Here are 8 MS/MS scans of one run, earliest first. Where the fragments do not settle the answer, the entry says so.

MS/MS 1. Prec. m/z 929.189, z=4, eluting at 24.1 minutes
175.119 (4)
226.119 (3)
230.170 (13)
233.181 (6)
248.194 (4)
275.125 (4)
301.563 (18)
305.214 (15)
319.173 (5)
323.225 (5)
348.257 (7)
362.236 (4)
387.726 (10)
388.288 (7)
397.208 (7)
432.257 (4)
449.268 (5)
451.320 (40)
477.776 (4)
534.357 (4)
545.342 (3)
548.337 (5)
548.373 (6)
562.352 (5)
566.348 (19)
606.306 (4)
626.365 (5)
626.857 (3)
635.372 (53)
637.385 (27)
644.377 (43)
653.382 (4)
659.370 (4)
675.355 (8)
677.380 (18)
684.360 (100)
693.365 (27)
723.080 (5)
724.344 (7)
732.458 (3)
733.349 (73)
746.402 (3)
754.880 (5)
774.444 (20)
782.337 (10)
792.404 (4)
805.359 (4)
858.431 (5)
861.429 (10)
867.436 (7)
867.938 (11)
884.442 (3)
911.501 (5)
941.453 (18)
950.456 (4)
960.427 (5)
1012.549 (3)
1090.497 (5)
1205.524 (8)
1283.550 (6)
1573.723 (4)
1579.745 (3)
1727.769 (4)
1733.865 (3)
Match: (+304.21)-GSLDS(+79.97)DNDDEK(+304.21)DPQHSSNATHHADK(+304.21) with an M+1 precursor, probability 99%
Calculated monoisotopic mass: 3711.7220 Da
Backbone bonds with an ion: 12 of 24
Order not shown by the fragments: S5-D12, P13-Q14, H15-A19
Ions assigned:
- 451.320: y1
- 566.348: y2
- 637.385: y3
- 774.444: y4
- 387.726: y4^2+
- 911.501: y5
- 1012.549: y6
- 754.880: y11^2+
- 1733.865: y13
- 867.436: y13^2+
- 362.236: b1
- 449.268: b2
- 562.352: b3
- 677.380: b4
- 548.337: y2-H2O
- 858.431: y13-H2O^2+
- 659.370: b4-H2O
- 746.402: b5-H3PO4
- 861.429: b6-H3PO4
- 1090.497: b8-H3PO4
- 1205.524: b9-H3PO4
- 941.453: b12-H3PO4^2+
- 534.357: a3
- 792.404: int. DDEK(+304.21)
- 305.214: whole tag
- 867.938: y13^2+ 13C

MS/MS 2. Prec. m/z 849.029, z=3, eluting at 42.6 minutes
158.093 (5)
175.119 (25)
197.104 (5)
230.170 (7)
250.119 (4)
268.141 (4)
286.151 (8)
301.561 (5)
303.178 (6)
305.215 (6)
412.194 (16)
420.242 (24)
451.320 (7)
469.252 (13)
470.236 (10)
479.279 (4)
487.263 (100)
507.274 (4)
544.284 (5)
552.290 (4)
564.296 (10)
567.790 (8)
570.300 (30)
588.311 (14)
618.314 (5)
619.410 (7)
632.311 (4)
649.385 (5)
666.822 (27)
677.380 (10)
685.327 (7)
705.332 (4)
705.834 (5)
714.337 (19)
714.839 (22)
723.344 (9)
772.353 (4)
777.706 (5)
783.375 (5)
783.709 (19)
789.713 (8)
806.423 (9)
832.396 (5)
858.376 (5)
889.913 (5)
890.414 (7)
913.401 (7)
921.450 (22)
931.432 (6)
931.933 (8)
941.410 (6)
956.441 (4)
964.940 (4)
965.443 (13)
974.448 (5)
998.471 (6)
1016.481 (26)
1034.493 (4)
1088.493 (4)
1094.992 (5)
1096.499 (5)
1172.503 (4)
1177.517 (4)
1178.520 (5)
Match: (+304.21)-DSGLEDGRES(+79.97)PSFDT(+79.97)PSQR with an M+1 precursor, probability 98%
Calculated monoisotopic mass: 2543.0539 Da
Backbone bonds with an ion: 11 of 18
Order not shown by the fragments: G7-R8, S10-T15, P16-S17
Ions assigned:
- 175.119: y1
- 303.178: y2
- 487.263: y4
- 420.242: b1
- 507.274: b2
- 564.296: b3
- 677.380: b4
- 806.423: b5
- 921.450: b6
- 567.790: b8^2+
- 632.311: b9^2+
- 158.093: y1-NH3
- 286.151: y2-NH3
- 469.252: y4-H2O
- 470.236: y4-NH3
- 570.300: y5-H3PO4
- 685.327: y6-H3PO4
- 832.396: y7-H3PO4
- 1016.481: y9-H3PO4
- 666.822: b10-H3PO4^2+
- 889.913: b14-H3PO4^2+
- 479.279: a2
- 649.385: a4
- 305.215: whole tag
- 890.414: b14-H3PO4^2+ 13C

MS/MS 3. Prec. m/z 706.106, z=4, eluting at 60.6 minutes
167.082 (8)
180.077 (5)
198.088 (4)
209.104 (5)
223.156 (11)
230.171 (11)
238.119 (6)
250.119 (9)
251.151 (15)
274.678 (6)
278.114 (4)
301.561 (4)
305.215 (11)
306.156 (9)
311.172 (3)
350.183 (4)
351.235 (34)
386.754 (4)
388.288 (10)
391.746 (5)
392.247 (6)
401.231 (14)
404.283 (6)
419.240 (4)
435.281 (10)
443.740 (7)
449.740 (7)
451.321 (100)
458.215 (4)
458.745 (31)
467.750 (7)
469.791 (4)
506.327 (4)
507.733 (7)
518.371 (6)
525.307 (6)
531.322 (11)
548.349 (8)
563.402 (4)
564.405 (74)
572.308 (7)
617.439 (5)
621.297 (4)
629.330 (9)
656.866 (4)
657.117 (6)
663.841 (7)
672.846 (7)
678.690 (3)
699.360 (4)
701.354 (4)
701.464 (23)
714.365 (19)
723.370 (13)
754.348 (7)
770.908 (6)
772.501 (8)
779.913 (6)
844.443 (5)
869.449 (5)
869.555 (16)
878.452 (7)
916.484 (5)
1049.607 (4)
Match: (+304.21)-SRPSS(+79.97)DLNNSTLQS(+79.97)PAHLK(+304.21) with an M+1 precursor, probability 60% or (+304.21)-SRPS(+79.97)SDLNNSTLQS(+79.97)PAHLK(+304.21) with an M+1 precursor, probability 35%
Ions assigned (best match):
- 451.321: y1
- 564.405: y2
- 701.464: y3
- 351.235: y3^2+
- 772.501: y4
- 386.754: y4^2+
- 869.555: y5
- 435.281: y5^2+
- 392.247: b1
- 548.349: b2
- 274.678: b2^2+
- 507.733: b6^2+
- 621.297: b8^2+
- 469.791: y6-H3PO4^2+
- 531.322: b2-NH3
- 401.231: b5-H3PO4^2+
- 916.484: b6-H3PO4
- 458.745: b6-H3PO4^2+
- 572.308: b8-H3PO4^2+
- 629.330: b9-H3PO4^2+
- 672.846: b10-H3PO4^2+
- 723.370: b11-H3PO4^2+
- 779.913: b12-H3PO4^2+
- 701.354: precursor-H2O^4+
- 209.104: int. AH
- 223.156: int. HL-CO
- 251.151: int. HL
- 306.156: int. PAH
- 419.240: int. PAHL
- 305.215: whole tag

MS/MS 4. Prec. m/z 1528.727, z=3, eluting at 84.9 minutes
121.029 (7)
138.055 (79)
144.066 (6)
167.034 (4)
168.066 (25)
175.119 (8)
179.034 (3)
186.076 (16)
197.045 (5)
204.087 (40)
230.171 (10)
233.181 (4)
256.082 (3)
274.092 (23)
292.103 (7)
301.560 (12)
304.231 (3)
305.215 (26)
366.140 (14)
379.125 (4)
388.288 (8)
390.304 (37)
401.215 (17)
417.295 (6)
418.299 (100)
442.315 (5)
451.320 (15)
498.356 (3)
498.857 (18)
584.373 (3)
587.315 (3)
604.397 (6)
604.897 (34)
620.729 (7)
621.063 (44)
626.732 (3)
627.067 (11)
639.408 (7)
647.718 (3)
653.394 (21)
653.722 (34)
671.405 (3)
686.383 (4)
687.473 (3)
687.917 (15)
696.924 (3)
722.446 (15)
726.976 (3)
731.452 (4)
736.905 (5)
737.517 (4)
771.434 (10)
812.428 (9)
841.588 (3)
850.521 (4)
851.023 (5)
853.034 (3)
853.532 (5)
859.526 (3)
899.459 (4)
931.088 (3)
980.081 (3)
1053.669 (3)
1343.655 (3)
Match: (+304.21)-K(+304.21)QQGLDDAEQGSLS(+79.97)DDAASVS(+79.97)QIQSQTQSPQSVPER with an M+1 precursor, probability 10% or (+304.21)-K(+304.21)QQGLDDAEQGS(+79.97)LSDDAASVS(+79.97)QIQSQTQSPQSVPER with an M+1 precursor, probability 10% or (+304.21)-K(+304.21)QQGLDDAEQGSLS(+79.97)DDAAS(+79.97)VSQIQSQTQSPQSVPER with an M+1 precursor, probability 5% or (+304.21)-K(+304.21)QQGLDDAEQGS(+79.97)LSDDAAS(+79.97)VSQIQSQTQSPQSVPER with an M+1 precursor, probability 5%
Ions assigned (best match):
- 175.119: y1
- 401.215: y3
- 587.315: y5
- 812.428: y7
- 899.459: y8
- 1343.655: y12
- 737.517: b1
- 305.215: whole tag

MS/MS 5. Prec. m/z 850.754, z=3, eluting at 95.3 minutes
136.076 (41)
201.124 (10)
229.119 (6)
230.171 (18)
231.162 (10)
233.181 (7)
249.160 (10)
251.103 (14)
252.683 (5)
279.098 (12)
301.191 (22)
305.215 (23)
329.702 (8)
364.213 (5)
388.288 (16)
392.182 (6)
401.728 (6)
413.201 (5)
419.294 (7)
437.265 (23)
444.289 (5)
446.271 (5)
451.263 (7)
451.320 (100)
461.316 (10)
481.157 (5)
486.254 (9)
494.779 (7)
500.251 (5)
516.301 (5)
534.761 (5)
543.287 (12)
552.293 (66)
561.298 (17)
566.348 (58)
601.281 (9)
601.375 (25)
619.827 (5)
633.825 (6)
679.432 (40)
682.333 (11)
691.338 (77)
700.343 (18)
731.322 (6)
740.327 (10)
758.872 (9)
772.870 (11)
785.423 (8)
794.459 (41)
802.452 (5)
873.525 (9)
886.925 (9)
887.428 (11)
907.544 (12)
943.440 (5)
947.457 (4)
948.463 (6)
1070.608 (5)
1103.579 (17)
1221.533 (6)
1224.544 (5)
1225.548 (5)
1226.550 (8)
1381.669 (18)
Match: (+304.21)-RAS(+79.97)GSGVSDYDYLDLDK(+304.21) with an M+1 precursor, probability 98%
Calculated monoisotopic mass: 2548.2344 Da
Backbone bonds with an ion: 9 of 16
Order not shown by the fragments: A2-V7, S8-D9, Y10-D11
Ions assigned:
- 451.320: y1
- 566.348: y2
- 679.432: y3
- 794.459: y4
- 907.544: y5
- 1070.608: y6
- 461.316: b1
- 231.162: b1^2+
- 500.251: b7^2+
- 601.281: b9^2+
- 740.327: b11^2+
- 601.375: b3-H3PO4
- 301.191: b3-H3PO4^2+
- 329.702: b4-H3PO4^2+
- 413.201: b5-H2O^2+
- 802.452: b6-H3PO4
- 401.728: b6-H3PO4^2+
- 451.263: b7-H3PO4^2+
- 494.779: b8-H3PO4^2+
- 534.761: b8-H2O^2+
- 1103.579: b9-H3PO4
- 552.293: b9-H3PO4^2+
- 633.825: b10-H3PO4^2+
- 1381.669: b11-H3PO4
- 691.338: b11-H3PO4^2+
- 731.322: b11-H2O^2+
- 772.870: b12-H3PO4^2+
- 886.925: b14-H3PO4^2+
- 201.124: int. LD-CO
- 229.119: int. LD
- 251.103: int. DY-CO
- 279.098: int. DY
- 392.182: int. DYL
- 481.157: int. SDYD
- 136.076: imm(Y)
- 305.215: whole tag
- 887.428: b14-H3PO4^2+ 13C

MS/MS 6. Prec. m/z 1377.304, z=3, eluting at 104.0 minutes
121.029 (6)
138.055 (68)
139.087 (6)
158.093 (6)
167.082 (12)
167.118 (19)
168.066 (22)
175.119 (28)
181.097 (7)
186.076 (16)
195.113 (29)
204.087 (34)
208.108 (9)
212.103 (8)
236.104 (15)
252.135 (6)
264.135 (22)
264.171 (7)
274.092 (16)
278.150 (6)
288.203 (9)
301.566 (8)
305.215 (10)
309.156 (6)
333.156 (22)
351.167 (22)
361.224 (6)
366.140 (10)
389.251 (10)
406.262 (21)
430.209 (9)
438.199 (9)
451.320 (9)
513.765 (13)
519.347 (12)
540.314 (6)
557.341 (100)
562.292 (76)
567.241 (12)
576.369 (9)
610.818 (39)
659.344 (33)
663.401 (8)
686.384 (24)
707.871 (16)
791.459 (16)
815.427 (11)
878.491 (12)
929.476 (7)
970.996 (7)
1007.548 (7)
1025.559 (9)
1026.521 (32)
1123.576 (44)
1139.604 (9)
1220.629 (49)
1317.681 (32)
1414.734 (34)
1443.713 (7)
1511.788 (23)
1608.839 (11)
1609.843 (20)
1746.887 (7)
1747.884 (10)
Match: (+304.21)-TLGSQSFNT(+79.97)SDSTM(+15.99)LTPPSS(+79.97)PPPPPPPNEEPATLR with an M+2 precursor, probability 10% or (+304.21)-TLGSQSFNT(+79.97)SDSTM(+15.99)LT(+79.97)PPSSPPPPPPPNEEPATLR with an M+2 precursor, probability 10% or (+304.21)-TLGSQSFNTS(+79.97)DSTM(+15.99)LTPPSS(+79.97)PPPPPPPNEEPATLR with an M+2 precursor, probability 10% or (+304.21)-TLGSQSFNTS(+79.97)DSTM(+15.99)LT(+79.97)PPSSPPPPPPPNEEPATLR with an M+2 precursor, probability 10%
Ions assigned (best match):
- 175.119: y1
- 288.203: y2
- 389.251: y3
- 557.341: y5
- 686.384: y6
- 815.427: y7
- 929.476: y8
- 1026.521: y9
- 513.765: y9^2+
- 1123.576: y10
- 562.292: y10^2+
- 1220.629: y11
- 610.818: y11^2+
- 1317.681: y12
- 659.344: y12^2+
- 1414.734: y13
- 707.871: y13^2+
- 1511.788: y14
- 1608.839: y15
- 406.262: b1
- 519.347: b2
- 576.369: b3
- 663.401: b4
- 791.459: b5
- 878.491: b6
- 1025.559: b7
- 1139.604: b8
- 158.093: y1-NH3
- 540.314: y5-NH3
- 1007.548: b7-H2O
- 167.118: int. PP-CO
- 195.113: int. PP
- 212.103: int. PN
- 309.156: int. PPN
- 438.199: int. PPNE
- 567.241: int. PPNEE
- 305.215: whole tag
- 1609.843: y15 13C

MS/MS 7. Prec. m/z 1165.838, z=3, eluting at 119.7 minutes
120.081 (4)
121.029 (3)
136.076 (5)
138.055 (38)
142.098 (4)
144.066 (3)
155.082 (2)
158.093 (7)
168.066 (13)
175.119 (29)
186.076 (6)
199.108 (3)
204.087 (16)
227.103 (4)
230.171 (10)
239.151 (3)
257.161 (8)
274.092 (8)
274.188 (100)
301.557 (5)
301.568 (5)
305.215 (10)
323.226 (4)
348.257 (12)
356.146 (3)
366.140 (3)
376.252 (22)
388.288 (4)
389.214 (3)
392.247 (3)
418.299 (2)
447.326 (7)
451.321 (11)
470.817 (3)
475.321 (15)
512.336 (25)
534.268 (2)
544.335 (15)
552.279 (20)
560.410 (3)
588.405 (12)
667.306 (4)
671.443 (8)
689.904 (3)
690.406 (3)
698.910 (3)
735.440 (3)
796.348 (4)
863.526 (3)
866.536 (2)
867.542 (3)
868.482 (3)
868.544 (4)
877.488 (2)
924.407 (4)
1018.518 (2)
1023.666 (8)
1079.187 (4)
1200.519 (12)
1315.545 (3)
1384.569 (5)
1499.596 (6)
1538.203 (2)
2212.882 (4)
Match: (+304.21)-AVLM(+15.99)IRT(+79.97)PEELEDDS(+79.97)DFEQEDYDVR with an M+1 precursor, probability 99%
Calculated monoisotopic mass: 3493.4846 Da
Backbone bonds with an ion: 13 of 24
Order not shown by the fragments: I5-S15, F17-E18
Ions assigned:
- 175.119: y1
- 274.188: y2
- 389.214: y3
- 552.279: y4
- 667.306: y5
- 796.348: y6
- 924.407: y7
- 1200.519: y9
- 1315.545: y10
- 376.252: b1
- 475.321: b2
- 588.405: b3
- 735.440: b4
- 158.093: y1-NH3
- 257.161: y2-NH3
- 534.268: y4-H2O
- 1384.569: y11-H3PO4
- 1499.596: y12-H3PO4
- 671.443: b4-CH4SO
- 544.335: b7-H3PO4^2+
- 348.257: a1
- 447.326: a2
- 560.410: a3
- 199.108: int. PE-CO
- 227.103: int. PE
- 356.146: int. PEE
- 120.081: imm(F)
- 136.076: imm(Y)
- 305.215: whole tag

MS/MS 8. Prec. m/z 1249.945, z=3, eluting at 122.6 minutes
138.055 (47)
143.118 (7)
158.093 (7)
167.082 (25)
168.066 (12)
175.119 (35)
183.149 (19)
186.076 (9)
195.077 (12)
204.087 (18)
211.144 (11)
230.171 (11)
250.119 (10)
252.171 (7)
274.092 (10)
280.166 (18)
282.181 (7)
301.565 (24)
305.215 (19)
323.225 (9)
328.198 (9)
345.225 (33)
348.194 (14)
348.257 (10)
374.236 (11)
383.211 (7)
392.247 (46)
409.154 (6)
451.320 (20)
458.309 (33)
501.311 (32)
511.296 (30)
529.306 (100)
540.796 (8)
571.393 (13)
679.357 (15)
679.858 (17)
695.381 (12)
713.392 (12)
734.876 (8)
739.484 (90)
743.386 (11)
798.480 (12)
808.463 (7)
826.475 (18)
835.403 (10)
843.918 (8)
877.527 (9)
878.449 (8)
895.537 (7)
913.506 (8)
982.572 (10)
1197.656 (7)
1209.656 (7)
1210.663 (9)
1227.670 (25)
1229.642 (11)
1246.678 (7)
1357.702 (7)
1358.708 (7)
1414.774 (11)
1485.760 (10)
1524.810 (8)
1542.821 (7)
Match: (+304.21)-SHPSLSTTNQQMS(+79.97)PIIQSVGSTSSS(+79.97)PALLGIR with an M+2 precursor, probability 65% or (+304.21)-SHPSLSTTNQQMSPIIQS(+79.97)VGSTSSS(+79.97)PALLGIR with an M+2 precursor, probability 20% or (+304.21)-SHPSLSTTNQQMS(+79.97)PIIQSVGSTSS(+79.97)SPALLGIR with an M+2 precursor, probability 10%
Ions assigned (best match):
- 175.119: y1
- 345.225: y3
- 458.309: y4
- 571.393: y5
- 739.484: y7
- 392.247: b1
- 529.306: b2
- 713.392: b4
- 826.475: b5
- 913.506: b6
- 1229.642: b9
- 1357.702: b10
- 679.357: b10^2+
- 1485.760: b11
- 743.386: b11^2+
- 158.093: y1-NH3
- 328.198: y3-NH3
- 895.537: y9-H3PO4
- 982.572: y10-H3PO4
- 1227.670: y13-H3PO4
- 511.296: b2-H2O
- 695.381: b4-H2O
- 348.194: b4-H2O^2+
- 808.463: b5-H2O
- 734.876: b11-NH3^2+
- 501.311: a2
- 798.480: a5
- 183.149: int. PI-CO
- 211.144: int. PI
- 282.181: int. PAL
- 305.215: whole tag
- 679.858: b10^2+ 13C
- 1358.708: b10 13C

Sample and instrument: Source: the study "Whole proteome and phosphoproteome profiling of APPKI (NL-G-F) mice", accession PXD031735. Source species: Mus musculus. Brains lysed, digested, labeled with 16 TMT tags and pooled; basic pH RP fractionation, 95% phosphopeptide enrichment and 5% whole proteome; nano-LC 2.5 h (proteome) or 4 h (phospho) gradient on Q Exactive HF. Sample conditions: material: brain. Digestion enzyme: trypsin. MS/MS on Q Exactive HF, fragmentation by HCD.